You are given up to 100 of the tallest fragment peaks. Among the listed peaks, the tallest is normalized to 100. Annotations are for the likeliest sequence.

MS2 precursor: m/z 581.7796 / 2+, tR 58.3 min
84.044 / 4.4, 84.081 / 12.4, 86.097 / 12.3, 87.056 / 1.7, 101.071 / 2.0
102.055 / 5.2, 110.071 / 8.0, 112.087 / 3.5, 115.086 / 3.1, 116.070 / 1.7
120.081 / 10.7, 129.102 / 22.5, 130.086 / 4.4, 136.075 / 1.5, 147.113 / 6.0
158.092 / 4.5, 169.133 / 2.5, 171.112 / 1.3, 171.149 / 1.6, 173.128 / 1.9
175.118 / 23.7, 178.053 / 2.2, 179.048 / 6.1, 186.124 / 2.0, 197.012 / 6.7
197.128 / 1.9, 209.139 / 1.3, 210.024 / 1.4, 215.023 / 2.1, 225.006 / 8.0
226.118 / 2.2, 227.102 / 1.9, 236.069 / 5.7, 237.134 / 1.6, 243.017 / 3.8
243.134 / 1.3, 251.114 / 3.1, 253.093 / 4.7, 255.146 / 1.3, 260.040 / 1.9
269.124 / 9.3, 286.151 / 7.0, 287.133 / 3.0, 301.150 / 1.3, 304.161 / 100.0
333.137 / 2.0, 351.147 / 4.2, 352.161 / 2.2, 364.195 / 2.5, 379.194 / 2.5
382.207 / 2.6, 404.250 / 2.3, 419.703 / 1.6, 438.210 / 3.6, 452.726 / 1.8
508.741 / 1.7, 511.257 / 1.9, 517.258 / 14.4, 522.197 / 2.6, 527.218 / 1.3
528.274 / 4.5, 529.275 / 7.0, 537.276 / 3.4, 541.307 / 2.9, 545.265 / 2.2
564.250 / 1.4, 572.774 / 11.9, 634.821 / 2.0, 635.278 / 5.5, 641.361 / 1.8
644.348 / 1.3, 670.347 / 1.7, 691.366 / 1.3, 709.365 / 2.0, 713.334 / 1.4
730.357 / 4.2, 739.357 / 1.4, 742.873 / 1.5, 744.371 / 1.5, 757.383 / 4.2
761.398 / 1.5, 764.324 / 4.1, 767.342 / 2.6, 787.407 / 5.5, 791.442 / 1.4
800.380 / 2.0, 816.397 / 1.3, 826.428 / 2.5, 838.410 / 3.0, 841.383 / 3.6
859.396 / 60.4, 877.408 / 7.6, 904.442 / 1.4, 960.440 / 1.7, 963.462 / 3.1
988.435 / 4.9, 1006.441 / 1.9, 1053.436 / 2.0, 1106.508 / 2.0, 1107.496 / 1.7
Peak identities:
ion	m/z
y1+ +R	175.12
y2+ +E	304.16
y4+ +CD	522.20
y5+ +L	635.28
y6+ +E	764.32
y7+ +L	877.41
y8++ +R	517.26
b2+ +ER	286.15
b4+ +LE	528.27
b5+ +L	641.36
b6+ +C	744.37
b7+ +D	859.40
b8+ +E	988.44
y1-NH3+	158.09
y2-NH3+	287.13
y8-NH3++	508.74
b2-NH3+	269.12
b3-NH3+	382.21
b7-H2O+	841.38
a1+	102.06
a8+	960.44
p-H2O++	572.77
int LE	243.13
immonium E-H2O	84.04
immonium L/I	86.10
immonium R-NH3	112.09
Sequences that fit:
#1 ERLELCDER, 99%
Modifications: none
Matched intensity: 56%
Cleavages seen: 8 of 8
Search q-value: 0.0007
Protein: Cytochrome b-c1 complex subunit 6, mitochondrial (UQCRH, P07919)
Residues: 48-56
Measured neutral mass: 1161.545 Da
Stretches of unproven order: none

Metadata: Species listed for the study: Homo sapiens and Mus musculus. Proteins were cut into peptides with trypsin. These spectra were measured on Q Exactive.